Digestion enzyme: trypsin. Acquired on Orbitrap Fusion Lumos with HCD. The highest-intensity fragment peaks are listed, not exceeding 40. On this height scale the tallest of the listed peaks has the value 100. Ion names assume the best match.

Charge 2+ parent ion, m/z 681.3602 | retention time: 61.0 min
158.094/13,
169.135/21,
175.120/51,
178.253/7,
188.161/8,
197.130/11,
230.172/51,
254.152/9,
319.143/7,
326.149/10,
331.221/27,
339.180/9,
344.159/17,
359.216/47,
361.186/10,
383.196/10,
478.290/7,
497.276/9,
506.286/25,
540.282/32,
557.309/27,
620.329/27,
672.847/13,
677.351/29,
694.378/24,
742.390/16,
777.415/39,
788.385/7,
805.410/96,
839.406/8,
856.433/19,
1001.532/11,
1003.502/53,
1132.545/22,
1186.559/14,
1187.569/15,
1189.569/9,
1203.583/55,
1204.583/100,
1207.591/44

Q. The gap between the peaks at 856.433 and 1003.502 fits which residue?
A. A difference of 147.069 is observed; it matches phenylalanine (F), residue mass 147.068.

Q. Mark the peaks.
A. 175.120 (y1 +R); 361.186 (y3 +GE); 557.309 (y5 +PV); 742.390 (y7 +GQ); 856.433 (y8 +N); 1003.502 (y9 +F); 359.216 (b1 +[+229.1629]-E); 506.286 (b2 +F); 620.329 (b3 +N); 677.351 (b4 +G); 805.410 (b5 +Q); 1001.532 (b7 +PV); 158.094 (y1-NH3); 344.159 (y3-NH3); 540.282 (y5-NH3); 839.406 (y8-NH3); 788.385 (b5-NH3); 331.221 (a1); 478.290 (a2); 777.415 (a5); 672.847 (precursor-NH3²⁺); 169.135 (int(PV-CO)); 197.130 (int(PV)); 254.152 (int(PVG)); 319.143 (int(FNG)); 383.196 (int(PVGE)); 230.172 (intact tag)

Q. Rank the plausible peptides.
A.
  [+229.1629]-EFNGQPVGER [99%]

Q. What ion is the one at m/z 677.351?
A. For m/z 677.351, the assignment is b4: the first 4 residues (EFNG), charge 1+.

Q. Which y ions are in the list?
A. y1, y3, y5, y7, y8 and y9.

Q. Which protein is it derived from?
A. Uncharacterized protein (Dhaf_4123, B8FTP0), residues 54 to 63.

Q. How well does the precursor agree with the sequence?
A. The calculated m/z equals 681.3542; accordingly, the error equals +8.8 ppm.